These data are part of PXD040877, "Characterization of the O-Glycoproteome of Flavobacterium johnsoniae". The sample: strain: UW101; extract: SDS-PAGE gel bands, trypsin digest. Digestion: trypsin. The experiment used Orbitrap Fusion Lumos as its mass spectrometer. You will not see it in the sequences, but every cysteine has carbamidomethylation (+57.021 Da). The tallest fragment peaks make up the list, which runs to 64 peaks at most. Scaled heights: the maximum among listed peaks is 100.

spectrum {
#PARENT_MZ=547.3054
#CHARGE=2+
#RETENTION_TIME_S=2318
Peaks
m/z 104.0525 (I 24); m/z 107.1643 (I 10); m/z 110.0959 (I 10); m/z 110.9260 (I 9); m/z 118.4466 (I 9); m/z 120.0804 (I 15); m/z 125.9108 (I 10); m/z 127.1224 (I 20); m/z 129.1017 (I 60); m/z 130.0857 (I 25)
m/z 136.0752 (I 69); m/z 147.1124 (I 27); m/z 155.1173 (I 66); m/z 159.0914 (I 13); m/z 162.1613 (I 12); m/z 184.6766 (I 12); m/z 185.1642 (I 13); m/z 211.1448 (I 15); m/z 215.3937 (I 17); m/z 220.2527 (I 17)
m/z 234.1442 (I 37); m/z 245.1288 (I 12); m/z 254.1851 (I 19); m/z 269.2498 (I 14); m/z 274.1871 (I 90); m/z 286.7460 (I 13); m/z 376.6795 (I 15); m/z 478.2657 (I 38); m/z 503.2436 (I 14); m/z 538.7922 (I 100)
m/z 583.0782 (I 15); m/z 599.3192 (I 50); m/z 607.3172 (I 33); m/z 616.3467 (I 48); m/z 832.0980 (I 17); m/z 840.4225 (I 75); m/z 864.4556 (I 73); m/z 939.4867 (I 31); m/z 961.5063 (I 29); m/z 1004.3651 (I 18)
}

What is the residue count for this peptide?
Residue count: 9.

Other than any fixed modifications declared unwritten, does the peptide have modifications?
Yes; an acetaldehyde adduct on the N-terminus.

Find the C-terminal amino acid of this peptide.
Lysine [K].

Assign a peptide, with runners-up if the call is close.
  [Delta:H(2)C(2)]-KVFTNPFSK (confidence 90%)

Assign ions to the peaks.
120.0804 (immonium F), 127.1224 (a1), 129.1017 (y1-H2O), 130.0857 (y1-NH3), 147.1124 (y1), 155.1173 (b1), 234.1442 (y2), 245.1288 (int(PF)), 254.1851 (b2), 478.2657 (y4), 538.7922 (precursor-NH3(2+)), 599.3192 (b5-NH3), 616.3467 (b5), 840.4225 (y7), 939.4867 (y8)